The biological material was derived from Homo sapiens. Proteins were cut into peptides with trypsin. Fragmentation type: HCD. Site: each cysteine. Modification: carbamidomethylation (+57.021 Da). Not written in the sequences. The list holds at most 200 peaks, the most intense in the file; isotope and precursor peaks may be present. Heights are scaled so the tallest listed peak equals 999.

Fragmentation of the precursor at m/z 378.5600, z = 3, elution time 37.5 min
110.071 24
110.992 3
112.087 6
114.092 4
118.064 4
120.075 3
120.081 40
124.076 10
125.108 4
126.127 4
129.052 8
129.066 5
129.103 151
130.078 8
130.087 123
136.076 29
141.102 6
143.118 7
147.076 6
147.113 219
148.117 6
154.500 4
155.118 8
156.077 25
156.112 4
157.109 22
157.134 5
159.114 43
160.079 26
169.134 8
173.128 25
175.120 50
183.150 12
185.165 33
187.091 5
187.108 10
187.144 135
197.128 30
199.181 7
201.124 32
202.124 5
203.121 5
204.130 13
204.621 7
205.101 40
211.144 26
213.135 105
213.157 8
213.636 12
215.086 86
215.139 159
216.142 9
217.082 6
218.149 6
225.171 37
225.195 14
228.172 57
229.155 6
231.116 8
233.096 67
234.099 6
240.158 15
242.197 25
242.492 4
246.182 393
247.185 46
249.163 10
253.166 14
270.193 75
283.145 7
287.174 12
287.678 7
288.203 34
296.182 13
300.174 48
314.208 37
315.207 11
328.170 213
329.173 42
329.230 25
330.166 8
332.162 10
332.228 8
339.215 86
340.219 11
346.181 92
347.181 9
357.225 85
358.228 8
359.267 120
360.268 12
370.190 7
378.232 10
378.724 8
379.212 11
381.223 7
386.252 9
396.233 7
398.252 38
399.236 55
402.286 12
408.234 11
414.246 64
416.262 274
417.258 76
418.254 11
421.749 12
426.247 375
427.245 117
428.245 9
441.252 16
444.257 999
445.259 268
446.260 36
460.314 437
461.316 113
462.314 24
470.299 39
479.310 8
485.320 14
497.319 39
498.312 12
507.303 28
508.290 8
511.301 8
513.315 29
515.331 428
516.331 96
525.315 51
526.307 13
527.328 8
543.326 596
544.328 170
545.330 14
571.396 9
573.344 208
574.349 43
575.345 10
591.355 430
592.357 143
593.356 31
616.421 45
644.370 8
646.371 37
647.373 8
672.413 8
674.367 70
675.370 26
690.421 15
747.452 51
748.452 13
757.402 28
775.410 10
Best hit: RLSSVMTIVK - 90%
Formula: C49H92N14O14S
Calculated monoisotopic mass: 1132.6638 Da
Precursor mass error: -5.0 ppm
Share of listed intensity explained: 82%
Neutral mass: 1132.658 Da
Fragment matches: 147.113 (y1), 246.182 (y2), 359.267 (y3), 460.314 (y4), 591.355 (y5), 296.182 (y5++), 690.421 (y6), 270.193 (b2), 357.225 (b3), 444.257 (b4), 543.326 (b5), 674.367 (b6), 775.410 (b7), 129.103 (y1-H2O), 130.087 (y1-NH3), 228.172 (y2-H2O), 229.155 (y2-NH3), 573.344 (y5-H2O), 287.174 (y5-H2O++), 672.413 (y6-H2O), 253.166 (b2-NH3), 339.215 (b3-H2O), 426.247 (b4-H2O), 525.315 (b5-H2O), 757.402 (b7-H2O), 242.197 (a2), 329.230 (a3), 416.262 (a4), 515.331 (a5), 646.371 (a6), 159.114 (internal SV-CO), 173.128 (internal LS-CO), 187.108 (internal SV), 187.144 (internal TI-CO), 197.128 (internal TI-H2O), 201.124 (internal LS), 203.121 (internal VM-CO), 205.101 (internal MT-CO), 215.086 (internal MT-H2O), 215.139 (internal TI), 231.116 (internal VM), 233.096 (internal MT), 314.208 (internal TIV), 328.170 (internal MTI-H2O), 332.162 (internal VMT), 346.181 (internal MTI), 112.087 (Imm-R-NH3), 148.117 (y1 M+1), 202.124 (internal LS M+1), 216.142 (internal TI M+1), 234.099 (internal MT M+1), 247.185 (y2 M+1), 287.678 (y5-H2O++ M+1), 329.173 (internal MTI-H2O M+1), 340.219 (b3-H2O M+1), 347.181 (internal MTI M+1), 358.228 (b3 M+1), 360.268 (y3 M+1), 445.259 (b4 M+1), 446.260 (b4 M+2), 461.316 (y4 M+1), 516.331 (a5 M+1), 544.328 (b5 M+1), 545.330 (b5 M+2), 574.349 (y5-H2O M+1), 592.357 (y5 M+1), 593.356 (y5 M+2), 647.373 (a6 M+1), 675.370 (b6 M+1)